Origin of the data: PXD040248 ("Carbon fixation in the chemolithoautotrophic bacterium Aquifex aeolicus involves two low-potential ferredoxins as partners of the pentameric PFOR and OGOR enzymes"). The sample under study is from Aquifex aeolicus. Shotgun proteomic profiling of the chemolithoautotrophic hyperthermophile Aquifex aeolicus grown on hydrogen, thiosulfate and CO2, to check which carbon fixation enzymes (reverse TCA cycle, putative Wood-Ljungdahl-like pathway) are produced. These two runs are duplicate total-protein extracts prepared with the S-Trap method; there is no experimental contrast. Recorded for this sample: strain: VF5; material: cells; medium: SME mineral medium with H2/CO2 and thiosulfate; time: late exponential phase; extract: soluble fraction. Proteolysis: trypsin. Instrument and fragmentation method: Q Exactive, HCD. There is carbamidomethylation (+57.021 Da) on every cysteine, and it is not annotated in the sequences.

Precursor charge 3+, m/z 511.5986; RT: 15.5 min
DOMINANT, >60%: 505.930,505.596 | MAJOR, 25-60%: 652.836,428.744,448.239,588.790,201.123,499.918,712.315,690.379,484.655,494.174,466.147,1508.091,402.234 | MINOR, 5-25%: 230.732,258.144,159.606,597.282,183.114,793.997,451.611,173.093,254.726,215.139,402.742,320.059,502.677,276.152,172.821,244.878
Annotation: 505.930 (precursor-18^3+ isotope), 505.596 (precursor-18^3+), 652.836 (y_11^2+), 448.239 (y_4), 588.790 (y_10^2+), 201.123 (a_2), 712.315 (b_6-18), 690.379 (y_6), 402.234 (y_7^2+), 258.144 (y_2-18), 597.282 (b_5-18), 173.093 (internal TA), 276.152 (y_2)
Shortlist: {"EVKEEDINKTAEK": 0.99}
Modifications: none
Elemental formula: C64H109N17O26
Calculated mass: 1531.7730 Da
Precursor mass error: +0.7 ppm
Bond coverage: 6 of 12
Protein match: Methyltransferase regulatory domain-containing protein (aq_1085, O67177)
Order not shown by the fragments: E1-V2, E4-D6, N8-K9, T10-A11, E12-K13